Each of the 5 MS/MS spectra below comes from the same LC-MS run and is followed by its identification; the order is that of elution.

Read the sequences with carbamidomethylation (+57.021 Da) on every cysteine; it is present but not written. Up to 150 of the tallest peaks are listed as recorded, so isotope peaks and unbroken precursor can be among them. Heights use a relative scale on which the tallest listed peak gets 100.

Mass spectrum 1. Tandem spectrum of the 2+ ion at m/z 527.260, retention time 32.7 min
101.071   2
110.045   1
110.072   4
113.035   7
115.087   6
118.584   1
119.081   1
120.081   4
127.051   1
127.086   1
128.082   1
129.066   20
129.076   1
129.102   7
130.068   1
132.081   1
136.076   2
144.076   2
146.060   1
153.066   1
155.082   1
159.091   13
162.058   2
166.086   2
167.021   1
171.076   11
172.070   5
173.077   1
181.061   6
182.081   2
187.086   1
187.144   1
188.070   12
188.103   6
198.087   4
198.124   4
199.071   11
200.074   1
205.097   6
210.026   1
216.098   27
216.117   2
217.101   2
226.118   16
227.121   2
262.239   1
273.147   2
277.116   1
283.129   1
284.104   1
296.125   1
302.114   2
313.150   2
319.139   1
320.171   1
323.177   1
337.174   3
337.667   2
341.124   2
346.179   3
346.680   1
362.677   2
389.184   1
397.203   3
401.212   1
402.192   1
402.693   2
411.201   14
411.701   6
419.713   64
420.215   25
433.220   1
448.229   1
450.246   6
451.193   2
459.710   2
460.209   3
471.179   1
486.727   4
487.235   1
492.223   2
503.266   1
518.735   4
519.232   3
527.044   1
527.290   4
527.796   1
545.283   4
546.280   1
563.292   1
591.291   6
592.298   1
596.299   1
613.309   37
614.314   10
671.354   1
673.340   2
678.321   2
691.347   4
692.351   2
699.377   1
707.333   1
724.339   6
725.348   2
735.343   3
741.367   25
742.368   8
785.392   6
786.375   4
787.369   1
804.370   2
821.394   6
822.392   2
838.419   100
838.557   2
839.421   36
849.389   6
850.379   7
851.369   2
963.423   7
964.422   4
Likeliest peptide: TNPQYRQF
Chance of being right: 0.99
Close rivals: none close
Formula: C47H68N14O14
Organism: Homo sapiens
Precursor neutral mass: 1052.505 Da
Ions assigned: 166.086 y1; 450.246 y3; 613.309 y4; 741.367 y5; 838.419 y6; 419.713 y6++; 216.098 b2; 313.150 b3; 277.116 y2-NH3; 433.220 y3-NH3; 724.339 y5-NH3; 362.677 y5-NH3++; 821.394 y6-NH3; 411.201 y6-NH3++; 198.087 b2-H2O; 199.071 b2-NH3; 296.125 b3-NH3; 188.103 a2; 198.124 internal PQ-CO; 226.118 internal PQ; 320.171 internal YR; 389.184 internal PQY; 448.229 internal QYR; 545.283 internal PQYR; 673.340 internal PQYRQ; 101.071 immonium Q; 120.081 immonium F; 136.076 immonium Y; 200.074 b2-NH3 isotope; 217.101 b2 isotope; 227.121 internal PQ isotope; 411.701 y6-NH3++ isotope; 420.215 y6++ isotope; 614.314 y4 isotope; 725.348 y5-NH3 isotope; 742.368 y5 isotope; 822.392 y6-NH3 isotope; 839.421 y6 isotope

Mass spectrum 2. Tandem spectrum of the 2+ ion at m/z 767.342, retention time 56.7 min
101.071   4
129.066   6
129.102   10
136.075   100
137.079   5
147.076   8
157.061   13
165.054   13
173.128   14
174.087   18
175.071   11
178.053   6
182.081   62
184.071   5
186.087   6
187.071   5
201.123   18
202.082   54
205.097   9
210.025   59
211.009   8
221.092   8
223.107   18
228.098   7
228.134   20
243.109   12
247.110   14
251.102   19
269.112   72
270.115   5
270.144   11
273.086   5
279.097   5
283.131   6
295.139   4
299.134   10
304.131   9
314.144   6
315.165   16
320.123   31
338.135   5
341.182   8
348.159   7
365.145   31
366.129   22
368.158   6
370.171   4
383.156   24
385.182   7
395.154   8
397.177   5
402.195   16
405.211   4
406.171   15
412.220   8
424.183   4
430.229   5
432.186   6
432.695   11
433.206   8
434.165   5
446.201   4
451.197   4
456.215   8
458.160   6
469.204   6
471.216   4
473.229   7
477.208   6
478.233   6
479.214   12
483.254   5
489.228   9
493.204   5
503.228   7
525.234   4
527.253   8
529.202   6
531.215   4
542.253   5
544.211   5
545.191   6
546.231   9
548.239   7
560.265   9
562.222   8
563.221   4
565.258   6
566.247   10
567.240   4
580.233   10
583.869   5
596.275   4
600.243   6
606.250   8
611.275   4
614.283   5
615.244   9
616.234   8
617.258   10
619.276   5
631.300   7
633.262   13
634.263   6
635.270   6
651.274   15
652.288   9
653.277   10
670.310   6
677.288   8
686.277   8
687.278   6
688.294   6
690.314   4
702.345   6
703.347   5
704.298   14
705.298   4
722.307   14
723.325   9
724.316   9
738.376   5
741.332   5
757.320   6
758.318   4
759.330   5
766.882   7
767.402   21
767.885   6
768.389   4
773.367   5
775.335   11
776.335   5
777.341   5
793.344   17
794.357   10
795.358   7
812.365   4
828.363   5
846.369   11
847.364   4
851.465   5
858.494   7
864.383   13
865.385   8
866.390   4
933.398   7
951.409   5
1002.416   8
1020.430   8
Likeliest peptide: SSYGGQAAAASSLNSY
Chance of being right: 0.99
Close rivals: none close
Formula: C64H96N18O26
Organism: Homo sapiens
Precursor neutral mass: 1532.669 Da
Ions assigned: 182.081 y1; 269.112 y2; 383.156 y3; 670.310 y6; 741.332 y7; 175.071 b2; 338.135 b3; 395.154 b4; 580.233 b6; 651.274 b7; 722.307 b8; 793.344 b9; 864.383 b10; 951.409 b11; 251.102 y2-H2O; 365.145 y3-H2O; 366.129 y3-NH3; 478.233 y4-H2O; 479.214 y4-NH3; 565.258 y5-H2O; 566.247 y5-NH3; 652.288 y6-H2O; 653.277 y6-NH3; 723.325 y7-H2O; 724.316 y7-NH3; 157.061 b2-H2O; 320.123 b3-H2O; 434.165 b5-H2O; 562.222 b6-H2O; 633.262 b7-H2O; 704.298 b8-H2O; 775.335 b9-H2O; 846.369 b10-H2O; 933.398 b11-H2O; 1020.430 b12-H2O; 147.076 a2; 173.128 internal SL-CO; 174.087 internal NS-CO; 184.071 internal NS-H2O; 186.087 internal GQ; 201.123 internal SL; 202.082 internal NS; 221.092 internal YG; 228.134 internal LN; 243.109 internal GGQ; 314.144 internal GGQA; 315.165 internal SLN; 402.195 internal SSLN; 406.171 internal YGGQ; 101.071 immonium Q; 136.075 immonium Y; 137.079 immonium Y isotope; 270.115 y2 isotope; 563.221 b6-H2O isotope; 634.263 b7-H2O isotope; 705.298 b8-H2O isotope; 776.335 b9-H2O isotope; 777.341 b9-H2O 2nd isotope; 865.385 b10 isotope; 866.390 b10 2nd isotope

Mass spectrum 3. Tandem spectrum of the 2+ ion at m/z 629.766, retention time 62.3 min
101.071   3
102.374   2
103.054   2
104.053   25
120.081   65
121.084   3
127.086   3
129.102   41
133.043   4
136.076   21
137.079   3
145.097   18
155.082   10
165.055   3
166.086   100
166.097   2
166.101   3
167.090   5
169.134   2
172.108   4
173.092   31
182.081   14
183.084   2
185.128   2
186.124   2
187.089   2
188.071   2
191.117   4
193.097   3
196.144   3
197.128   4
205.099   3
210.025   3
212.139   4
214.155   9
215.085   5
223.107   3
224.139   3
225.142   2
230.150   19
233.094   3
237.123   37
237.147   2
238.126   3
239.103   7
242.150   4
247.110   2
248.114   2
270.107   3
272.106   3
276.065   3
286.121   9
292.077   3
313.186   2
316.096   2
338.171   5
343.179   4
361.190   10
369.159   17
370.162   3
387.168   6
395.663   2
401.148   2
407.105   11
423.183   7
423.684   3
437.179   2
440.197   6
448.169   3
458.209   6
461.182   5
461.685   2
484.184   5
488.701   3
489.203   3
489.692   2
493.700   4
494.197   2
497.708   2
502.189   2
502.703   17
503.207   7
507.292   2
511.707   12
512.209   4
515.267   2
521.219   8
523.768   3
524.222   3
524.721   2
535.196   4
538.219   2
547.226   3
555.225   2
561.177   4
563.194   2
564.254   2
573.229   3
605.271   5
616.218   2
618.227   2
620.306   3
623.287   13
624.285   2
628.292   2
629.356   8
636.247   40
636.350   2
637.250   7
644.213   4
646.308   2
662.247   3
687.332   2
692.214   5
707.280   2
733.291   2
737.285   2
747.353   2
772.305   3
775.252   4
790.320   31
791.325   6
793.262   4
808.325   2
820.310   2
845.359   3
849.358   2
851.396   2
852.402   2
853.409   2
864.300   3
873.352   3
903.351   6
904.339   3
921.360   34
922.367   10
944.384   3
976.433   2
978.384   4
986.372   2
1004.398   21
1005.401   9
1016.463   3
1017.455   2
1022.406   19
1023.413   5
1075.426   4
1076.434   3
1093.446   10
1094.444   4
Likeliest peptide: TKMCDPGMTAF
Chance of being right: 0.99
Close rivals: none close
Formula: C52H83N13O17S3
Organism: Homo sapiens
Precursor neutral mass: 1257.517 Da
Ions assigned: 166.086 y1; 237.123 y2; 338.171 y3; 623.287 y6; 230.150 b2; 361.190 b3; 521.219 b4; 636.247 b5; 790.320 b7; 395.663 b7++; 921.360 b8; 461.182 b8++; 1022.406 b9; 511.707 b9++; 1093.446 b10; 547.226 b10++; 605.271 y6-H2O; 212.139 b2-H2O; 343.179 b3-H2O; 772.305 b7-H2O; 903.351 b8-H2O; 904.339 b8-NH3; 1004.398 b9-H2O; 502.703 b9-H2O++; 1075.426 b10-H2O; 538.219 b10-H2O++; 127.086 internal PG-CO; 145.097 internal TA-CO; 155.082 internal PG; 173.092 internal TA; 205.099 internal MT-CO; 215.085 internal MT-H2O; 233.094 internal MT; 270.107 internal DPG; 276.065 internal CD; 286.121 internal PGM; 292.077 internal MC; 387.168 internal PGMT; 401.148 internal DPGM; 407.105 internal MCD; 458.209 internal PGMTA; 535.196 internal KMCD; 104.053 immonium M; 120.081 immonium F; 133.043 immonium C(cam); 121.084 immonium F isotope; 167.090 y1 isotope; 238.126 y2 isotope; 461.685 b8++ isotope; 503.207 b9-H2O++ isotope; 512.209 b9++ isotope; 624.285 y6 isotope; 637.250 b5 isotope; 791.325 b7 isotope; 922.367 b8 isotope; 1005.401 b9-H2O isotope; 1023.413 b9 isotope; 1076.434 b10-H2O isotope; 1094.444 b10 isotope

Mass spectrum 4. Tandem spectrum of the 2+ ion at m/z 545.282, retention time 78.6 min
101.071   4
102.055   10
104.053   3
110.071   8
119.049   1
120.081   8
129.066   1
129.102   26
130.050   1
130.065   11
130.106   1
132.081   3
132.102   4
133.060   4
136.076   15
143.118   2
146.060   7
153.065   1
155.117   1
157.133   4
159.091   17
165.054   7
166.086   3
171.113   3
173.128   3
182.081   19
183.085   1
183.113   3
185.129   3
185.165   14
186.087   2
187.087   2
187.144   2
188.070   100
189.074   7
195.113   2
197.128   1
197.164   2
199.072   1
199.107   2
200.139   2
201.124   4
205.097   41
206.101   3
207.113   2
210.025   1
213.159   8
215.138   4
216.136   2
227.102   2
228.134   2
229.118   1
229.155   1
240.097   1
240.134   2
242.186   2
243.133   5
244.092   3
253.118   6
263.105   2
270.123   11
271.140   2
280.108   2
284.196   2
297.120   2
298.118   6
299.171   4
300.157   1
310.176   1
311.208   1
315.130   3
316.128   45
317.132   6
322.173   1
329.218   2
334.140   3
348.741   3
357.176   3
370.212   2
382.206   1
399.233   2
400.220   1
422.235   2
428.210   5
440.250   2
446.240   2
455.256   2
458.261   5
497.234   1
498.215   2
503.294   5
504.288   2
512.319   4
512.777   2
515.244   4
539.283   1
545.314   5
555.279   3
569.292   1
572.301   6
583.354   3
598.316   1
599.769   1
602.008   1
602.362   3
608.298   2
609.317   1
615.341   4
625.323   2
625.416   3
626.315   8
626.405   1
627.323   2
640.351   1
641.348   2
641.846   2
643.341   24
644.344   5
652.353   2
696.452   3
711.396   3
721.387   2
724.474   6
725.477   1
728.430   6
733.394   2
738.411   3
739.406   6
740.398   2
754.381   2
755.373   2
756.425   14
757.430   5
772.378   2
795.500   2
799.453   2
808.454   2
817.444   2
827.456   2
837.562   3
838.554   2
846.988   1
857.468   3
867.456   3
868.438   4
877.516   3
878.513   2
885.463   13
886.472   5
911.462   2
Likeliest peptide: KSLENAIEW
Chance of being right: 0.99
Close rivals: none close
Formula: C49H76N12O16
Organism: Homo sapiens
Precursor neutral mass: 1088.549 Da
Ions assigned: 205.097 y1; 334.140 y2; 216.136 b2; 329.218 b3; 458.261 b4; 572.301 b5; 643.341 b6; 322.173 b6++; 756.425 b7; 885.463 b8; 187.087 y1-H2O; 316.128 y2-H2O; 199.107 b2-NH3; 311.208 b3-H2O; 440.250 b4-H2O; 555.279 b5-NH3; 626.315 b6-NH3; 738.411 b7-H2O; 867.456 b8-H2O; 868.438 b8-NH3; 615.341 a6; 728.430 a7; 857.468 a8; 297.120 internal ENA-H2O; 299.171 internal NAI; 315.130 internal ENA; 357.176 internal LEN; 428.210 internal LENA; 102.055 immonium E; 159.091 immonium W; 206.101 y1 isotope; 317.132 y2-H2O isotope; 627.323 b6-NH3 isotope; 644.344 b6 isotope; 757.430 b7 isotope; 886.472 b8 isotope

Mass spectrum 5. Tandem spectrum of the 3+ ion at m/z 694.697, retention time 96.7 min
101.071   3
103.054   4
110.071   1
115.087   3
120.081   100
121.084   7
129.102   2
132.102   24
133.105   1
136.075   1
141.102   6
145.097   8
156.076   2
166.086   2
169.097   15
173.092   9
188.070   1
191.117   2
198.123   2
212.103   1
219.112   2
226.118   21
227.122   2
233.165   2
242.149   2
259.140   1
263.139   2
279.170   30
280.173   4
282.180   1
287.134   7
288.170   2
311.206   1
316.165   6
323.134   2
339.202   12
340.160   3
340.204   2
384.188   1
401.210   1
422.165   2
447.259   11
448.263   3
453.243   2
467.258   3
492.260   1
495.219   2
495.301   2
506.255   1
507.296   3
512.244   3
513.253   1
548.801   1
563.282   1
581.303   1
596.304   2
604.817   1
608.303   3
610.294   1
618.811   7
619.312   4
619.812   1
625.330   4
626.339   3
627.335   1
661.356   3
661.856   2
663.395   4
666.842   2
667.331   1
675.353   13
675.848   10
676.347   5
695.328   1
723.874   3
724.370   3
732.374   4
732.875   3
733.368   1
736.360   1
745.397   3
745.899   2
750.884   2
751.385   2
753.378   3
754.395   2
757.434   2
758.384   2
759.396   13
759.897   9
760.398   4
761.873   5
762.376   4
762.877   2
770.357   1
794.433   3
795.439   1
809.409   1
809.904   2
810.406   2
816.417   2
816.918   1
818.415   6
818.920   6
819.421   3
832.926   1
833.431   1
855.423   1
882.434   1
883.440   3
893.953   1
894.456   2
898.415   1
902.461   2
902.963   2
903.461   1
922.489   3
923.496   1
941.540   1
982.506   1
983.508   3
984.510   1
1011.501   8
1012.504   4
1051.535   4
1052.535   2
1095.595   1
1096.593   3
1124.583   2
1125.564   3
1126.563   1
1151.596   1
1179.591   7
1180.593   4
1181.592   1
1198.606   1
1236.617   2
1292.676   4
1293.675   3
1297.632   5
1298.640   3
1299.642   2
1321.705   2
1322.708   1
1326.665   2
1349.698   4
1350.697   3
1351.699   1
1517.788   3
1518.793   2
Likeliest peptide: TANPQLQEQMRPQLPAFL
Chance of being right: 0.99
Close rivals: none close
Formula: C92H148N26O27S
Organism: Homo sapiens
Precursor neutral mass: 2081.069 Da
Ions assigned: 132.102 y1; 279.170 y2; 447.259 y4; 173.092 b2; 287.134 b3; 384.188 b4; 512.244 b5; 625.330 b6; 882.434 b8; 1297.632 b11; 761.873 b13++; 818.415 b14++; 902.461 b16++; 982.506 y17-NH3++; 495.219 b5-NH3; 608.303 b6-NH3; 736.360 b7-NH3; 809.409 b14-H2O++; 809.904 b14-NH3++; 893.953 b16-NH3++; 145.097 a2; 259.140 a3; 141.102 internal PA-CO; 169.097 internal PA; 191.117 internal AF-CO; 198.123 internal PQ-CO; 212.103 internal NP; 219.112 internal AF; 226.118 internal PQ; 242.149 internal QL; 282.180 internal LPA; 316.165 internal PAF; 339.202 internal PQL; 340.160 internal NPQ; 453.243 internal NPQL; 467.258 internal PQLQ; 495.301 internal RPQL; 596.304 internal PQLQE; 101.071 immonium Q; 120.081 immonium F; 121.084 immonium F isotope; 133.105 y1 isotope; 227.122 internal PQ isotope; 280.173 y2 isotope; 340.204 internal PQL isotope; 448.263 y4 isotope; 626.339 b6 isotope; 762.376 b13++ isotope; 762.877 b13++ 2nd isotope; 810.406 b14-NH3++ isotope; 818.920 b14++ isotope; 819.421 b14++ 2nd isotope; 894.456 b16-NH3++ isotope; 902.963 b16++ isotope; 903.461 b16++ 2nd isotope; 1298.640 b11 isotope; 1299.642 b11 2nd isotope

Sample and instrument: The sample analysed here came from Homo sapiens. Sample details: material: prefrontal cortex, sarkosyl-insoluble filament extract; clinical group: FTLD-TDP type C; extract: sarkosyl-insoluble, chymotrypsin digest; fraction: 2. The digesting enzyme was chymotrypsin. Spectra were recorded on Q Exactive Plus using HCD fragmentation.